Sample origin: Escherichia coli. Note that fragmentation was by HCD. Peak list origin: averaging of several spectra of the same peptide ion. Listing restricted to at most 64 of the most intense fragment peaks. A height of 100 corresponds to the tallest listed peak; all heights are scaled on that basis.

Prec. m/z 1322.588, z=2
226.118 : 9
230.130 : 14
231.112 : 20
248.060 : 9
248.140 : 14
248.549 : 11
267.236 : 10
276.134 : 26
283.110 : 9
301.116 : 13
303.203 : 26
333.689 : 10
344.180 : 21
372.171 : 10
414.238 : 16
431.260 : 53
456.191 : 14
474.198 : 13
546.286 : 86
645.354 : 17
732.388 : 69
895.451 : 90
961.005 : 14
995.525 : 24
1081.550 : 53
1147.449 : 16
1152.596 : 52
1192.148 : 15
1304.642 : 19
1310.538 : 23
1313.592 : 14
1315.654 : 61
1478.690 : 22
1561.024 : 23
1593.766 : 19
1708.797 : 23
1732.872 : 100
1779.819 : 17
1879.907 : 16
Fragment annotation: y3 +GVK (303.203), y4 +Q (431.260), y5 +D (546.286), y6 +V (645.354), y7 +S (732.388), y8 +Y (895.451), y10 +SV (1081.550), y11 +A (1152.596), y12 +Y (1315.654), y14 +N[Deamidated]Y (1593.766), y16 +AD (1779.819), b2 +QF (276.134), y4-NH3 (414.238), b4-H2O (474.198), a2 (248.140), p-H2O^2 (1313.592), internal-DQG (301.116)
Suggested sequence: QFN[Deamidated]TGSQTADN[Deamidated]YYASVYSVDQGVK 0.99
Modifications: deamidation on N3 and deamidation on N11 | Molecular formula: C115H166N28O44 | Intensity explained: 60% | Protein: Uncharacterized sulfatase YdeN (ydeN, P77318) | Location: 300-323 | Protein's organism: Escherichia coli | Order taken from the database: Q1-F2, N3-T8, A9-D10, N11-Y12, S15-V16, G22-K24